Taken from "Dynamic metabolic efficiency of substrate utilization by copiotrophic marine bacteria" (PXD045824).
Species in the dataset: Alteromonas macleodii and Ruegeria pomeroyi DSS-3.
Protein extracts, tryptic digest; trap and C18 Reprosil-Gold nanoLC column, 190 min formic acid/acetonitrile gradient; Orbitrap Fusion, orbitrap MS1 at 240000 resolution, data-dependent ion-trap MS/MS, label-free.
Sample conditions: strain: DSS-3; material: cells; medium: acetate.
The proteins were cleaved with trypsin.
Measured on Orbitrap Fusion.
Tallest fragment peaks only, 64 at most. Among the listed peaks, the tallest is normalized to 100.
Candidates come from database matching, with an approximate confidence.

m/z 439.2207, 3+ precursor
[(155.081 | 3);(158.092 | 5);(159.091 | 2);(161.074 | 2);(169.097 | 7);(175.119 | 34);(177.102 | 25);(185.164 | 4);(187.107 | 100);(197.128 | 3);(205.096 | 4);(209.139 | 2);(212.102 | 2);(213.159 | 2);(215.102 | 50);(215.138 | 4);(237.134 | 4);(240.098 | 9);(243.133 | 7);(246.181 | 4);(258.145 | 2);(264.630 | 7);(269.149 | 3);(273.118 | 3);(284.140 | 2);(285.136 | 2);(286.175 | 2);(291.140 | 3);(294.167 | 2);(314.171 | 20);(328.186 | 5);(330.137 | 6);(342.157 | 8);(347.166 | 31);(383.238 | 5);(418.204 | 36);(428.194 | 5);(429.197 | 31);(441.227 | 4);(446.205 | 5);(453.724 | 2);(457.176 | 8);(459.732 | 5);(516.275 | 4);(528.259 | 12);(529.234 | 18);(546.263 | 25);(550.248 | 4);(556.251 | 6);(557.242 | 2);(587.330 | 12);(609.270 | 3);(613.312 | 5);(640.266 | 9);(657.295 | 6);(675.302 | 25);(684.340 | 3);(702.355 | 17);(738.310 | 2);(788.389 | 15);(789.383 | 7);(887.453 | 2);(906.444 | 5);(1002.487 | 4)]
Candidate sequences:
1. DVVDVLEQAGDR (firm)
Modifications: none | Monoisotopic mass: 1314.6416 Da | Precursor error: -1.0 ppm | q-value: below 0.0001 | From protein: L-malyl-CoA/beta-methylmalyl-CoA lyase (mclA, Q5LMF5) | Precursor neutral mass: 1314.640 Da
Peak identities: [(158.09, "y1-NH3"), (175.12, "y1"), (185.16, "int VL-CO"), (187.11, "a2"), (213.16, "int VL"), (215.10, "b2"), (215.14, "int LE-CO"), (243.13, "int LE"), (264.63, "y5-H2O++"), (273.12, "y2-NH3"), (286.18, "a3"), (314.17, "b3"), (328.19, "int DVL"), (330.14, "y3-NH3"), (347.17, "y3"), (418.20, "y4"), (429.20, "b4"), (529.23, "y5-NH3"), (546.26, "y5"), (657.30, "y6-H2O"), (675.30, "y6"), (788.39, "y7"), (887.45, "y8"), (1002.49, "y9")]
Likely interfering peptide: GMKEYELGFDGFHVK/4 at m/z 439.96, with y2 246.18, y3 383.24, b4 446.21, y5 587.33, b5 609.27, y6 702.36, b6 738.31, y8 906.44